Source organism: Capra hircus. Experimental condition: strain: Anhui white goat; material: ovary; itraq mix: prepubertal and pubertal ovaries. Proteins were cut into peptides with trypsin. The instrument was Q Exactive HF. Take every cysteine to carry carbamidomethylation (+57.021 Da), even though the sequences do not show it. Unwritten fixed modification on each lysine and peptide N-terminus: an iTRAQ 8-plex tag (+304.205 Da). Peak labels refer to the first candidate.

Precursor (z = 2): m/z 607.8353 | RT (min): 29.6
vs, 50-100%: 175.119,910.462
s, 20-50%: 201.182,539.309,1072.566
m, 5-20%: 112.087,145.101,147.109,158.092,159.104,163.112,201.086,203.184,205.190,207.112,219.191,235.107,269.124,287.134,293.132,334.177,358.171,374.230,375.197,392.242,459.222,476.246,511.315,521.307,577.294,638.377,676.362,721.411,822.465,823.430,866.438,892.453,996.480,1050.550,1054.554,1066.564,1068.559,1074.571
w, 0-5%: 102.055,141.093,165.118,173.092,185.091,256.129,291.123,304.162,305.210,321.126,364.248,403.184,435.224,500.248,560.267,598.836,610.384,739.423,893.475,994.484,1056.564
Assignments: {"175.12": "y1", "304.16": "y2", "375.20": "y3", "476.25": "y4", "577.29": "y5", "676.36": "y6", "823.43": "y7", "392.24": "b1", "539.31": "b2", "638.38": "b3", "739.42": "b4", "158.09": "y1-NH3", "287.13": "y2-NH3", "358.17": "y3-NH3", "459.22": "y4-NH3", "560.27": "y5-NH3", "521.31": "b2-H2O", "721.41": "b4-H2O", "822.47": "b5-H2O", "364.25": "a1", "511.32": "a2", "610.38": "a3", "598.84": "p-H2O++", "403.18": "internal TTAE", "102.06": "imm. E", "112.09": "imm. R-NH3", "305.21": "tag ion"}
Proposed sequence: SFVTTAER
Match probability: 0.99
Other contenders: nothing close
Calculated mass: 1213.6610 Da; Precursor error: -4.0 ppm; Bond coverage: 7 of 7; Observed mass: 1213.656 Da; Peptide ends: one end was not made by the enzyme; Stretches of unproven order: none